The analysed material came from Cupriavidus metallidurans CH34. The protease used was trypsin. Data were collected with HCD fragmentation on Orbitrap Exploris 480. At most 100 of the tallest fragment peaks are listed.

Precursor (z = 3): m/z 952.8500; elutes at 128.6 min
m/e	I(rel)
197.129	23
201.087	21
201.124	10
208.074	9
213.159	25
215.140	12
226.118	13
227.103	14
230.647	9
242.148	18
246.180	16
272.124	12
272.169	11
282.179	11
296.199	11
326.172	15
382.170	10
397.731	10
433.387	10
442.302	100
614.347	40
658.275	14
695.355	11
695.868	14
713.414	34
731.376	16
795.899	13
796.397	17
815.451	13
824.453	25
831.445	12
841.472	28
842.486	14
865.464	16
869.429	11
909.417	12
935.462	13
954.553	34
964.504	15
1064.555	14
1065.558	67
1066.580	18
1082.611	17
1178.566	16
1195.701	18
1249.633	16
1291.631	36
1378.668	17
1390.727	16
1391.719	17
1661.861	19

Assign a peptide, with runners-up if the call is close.
VISIDEVHATPEVAEALQIQVGDPVVK 99%

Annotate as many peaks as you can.
197.129  int PV
201.087  int AE
201.124  int IS
213.159  b2
227.103  int PE
242.148  int LQ
246.180  y2
272.124  int AEA
282.179  b3-H2O
326.172  int PEV
442.302  y4
614.347  y6
695.868  b13++
713.414  y7
731.376  b14++
795.899  b15++
796.397  b15++ isotope
824.453  y8-NH3
841.472  y8
954.553  y9
964.504  b9
1065.558  b10
1082.611  y10
1195.701  y11
1291.631  b12
1390.727  b13
1391.719  b13 isotope
1661.861  b16